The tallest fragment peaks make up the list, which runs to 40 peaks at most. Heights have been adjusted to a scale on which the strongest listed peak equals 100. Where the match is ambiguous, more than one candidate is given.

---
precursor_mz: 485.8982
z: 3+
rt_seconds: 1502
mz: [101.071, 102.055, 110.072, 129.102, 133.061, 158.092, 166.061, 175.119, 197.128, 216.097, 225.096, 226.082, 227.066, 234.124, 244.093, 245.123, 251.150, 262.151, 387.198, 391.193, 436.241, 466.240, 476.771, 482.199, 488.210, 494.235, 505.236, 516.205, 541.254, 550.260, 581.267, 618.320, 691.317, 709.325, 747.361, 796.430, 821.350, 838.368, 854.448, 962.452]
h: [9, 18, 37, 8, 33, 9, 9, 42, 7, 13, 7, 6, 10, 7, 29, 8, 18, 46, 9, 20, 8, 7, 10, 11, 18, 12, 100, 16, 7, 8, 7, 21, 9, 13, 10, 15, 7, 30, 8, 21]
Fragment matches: 175.119 y(1) | 262.151 y(2) | 391.193 y(3) | 505.236 y(4) | 618.320 y(5) | 747.361 y(6) | 962.452 y(8) | 550.260 y(9)++ | 244.093 b(2) | 494.235 b(4) | 581.267 b(5) | 709.325 b(6) | 838.368 b(7) | 158.092 y(1)-NH3 | 245.123 y(2)-NH3 | 488.210 y(4)-NH3 | 541.254 y(9)-H2O++ | 226.082 b(2)-H2O | 227.066 b(2)-NH3 | 691.317 b(6)-H2O | 216.097 a(2) | 466.240 a(4) | 225.096 internal HS | 251.150 internal IH | 482.199 internal HSQE | 101.071 Q immonium | 102.055 E immonium | 110.072 H immonium
Rank 1: DQIHSQEINESR
How sure: 99%
Mods: none
Error: -1.5 ppm
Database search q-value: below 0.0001
Protein's organism: Drosophila melanogaster
Precursor neutral mass: 1454.673 Da

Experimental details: Source organism: Drosophila melanogaster. Digestion was done with trypsin. Mass spectrometer: Q Exactive. Fragmentation method: HCD.